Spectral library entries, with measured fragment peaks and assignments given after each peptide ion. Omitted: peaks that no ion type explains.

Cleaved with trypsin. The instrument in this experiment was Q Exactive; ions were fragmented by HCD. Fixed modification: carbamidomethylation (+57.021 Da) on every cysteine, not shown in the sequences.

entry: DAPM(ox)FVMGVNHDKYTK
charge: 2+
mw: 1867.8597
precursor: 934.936
moz: [129.1021, 147.1125, 159.0762, 230.1498, 248.1600, 284.1236, 367.1355, 367.1609, 381.1875, 392.1631, 394.1799, 411.2230, 431.1591, 491.2315, 539.3187, 550.2322, 578.2274, 654.3450, 677.2915, 791.4028, 809.9050, 810.4064, 833.3973, 841.9043, 842.4062, 902.9364, 903.4382, 905.4462, 1004.5143, 1044.5112, 1061.5363, 1174.5634, 1175.5587, 1192.5767, 1291.6454, 1292.6469, 1421.6975, 1438.7141, 1439.7174]
int: [24, 20, 15, 13, 43, 29, 11, 14, 10, 77, 10, 39, 25, 56, 37, 11, 22, 22, 12, 24, 50, 83, 12, 43, 71, 14, 29, 39, 12, 15, 83, 16, 21, 100, 39, 44, 10, 37, 44]
annotation: ["y1-H2O", "y1", "a2", "y2-H2O", "y2", "b3", "int(NHD)", "b4-CH4SO", "int(HDK)", "int(PM(ox)F)", "int(M(ox)FV)", "y3", "b4", "int(PM(ox)FV)", "y4", "a5", "b5", "y5", "b6", "y6", "y14-CH4SO(2+)", "y14-CH4SO(2+) isotope", "y14-NH3(2+)", "y14(2+)", "y14(2+) isotope", "precursor-CH4SO(2+)", "precursor-CH4SO(2+) isotope", "y7", "y8", "y9-NH3", "y9", "y10-H2O", "y10-NH3", "y10", "y11", "y11 isotope", "y12-NH3", "y12", "y12 isotope"]
Confidence: confident, 99%

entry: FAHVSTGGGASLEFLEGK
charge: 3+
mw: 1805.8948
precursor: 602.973
moz: [129.1022, 130.0862, 147.1126, 159.0764, 173.1283, 186.1234, 187.1074, 191.1176, 198.0871, 201.1231, 204.1340, 209.1392, 215.1387, 216.0979, 233.1645, 237.1343, 243.1336, 249.1230, 261.1594, 277.1179, 315.1667, 330.1653, 333.1765, 356.1711, 372.1914, 390.2033, 427.2450, 446.2605, 455.2395, 477.7249, 542.2715, 593.3285, 625.3096, 643.3222, 700.3436, 704.3606, 722.3708, 757.3586, 786.3906, 814.3825, 835.4540, 857.4271, 885.4199, 922.4865, 954.4409, 972.4522]
int: [63, 16, 25, 10, 58, 14, 9, 12, 12, 32, 77, 9, 21, 11, 24, 15, 32, 13, 14, 21, 56, 14, 55, 67, 11, 19, 9, 40, 36, 11, 13, 77, 9, 10, 8, 25, 100, 14, 8, 66, 32, 12, 30, 42, 36, 21]
annotation: ["y1-H2O", "y1-NH3", "y1", "int(TG)", "int(SL-CO)", "y2-H2O", "y2-NH3", "a2", "int(TGG-H2O)", "int(SL)", "y2", "int(HV-CO)", "int(LE-CO)", "int(TGG)", "int(FL-CO)", "int(HV)", "int(LE)", "int(EF-CO)", "int(FL)", "int(EF)", "y3-H2O", "int(SLE)", "y3", "b3", "int(LEF-H2O)", "int(LEF)", "a4", "y4", "b4", "b11-H2O(2+)", "b5", "y5", "b6-H2O", "b6", "b7", "y6-H2O", "y6", "b8", "y16-NH3(2+)", "b9", "y7", "a10", "b10", "y8", "b11-H2O", "b11"]
Confidence: confident, 99%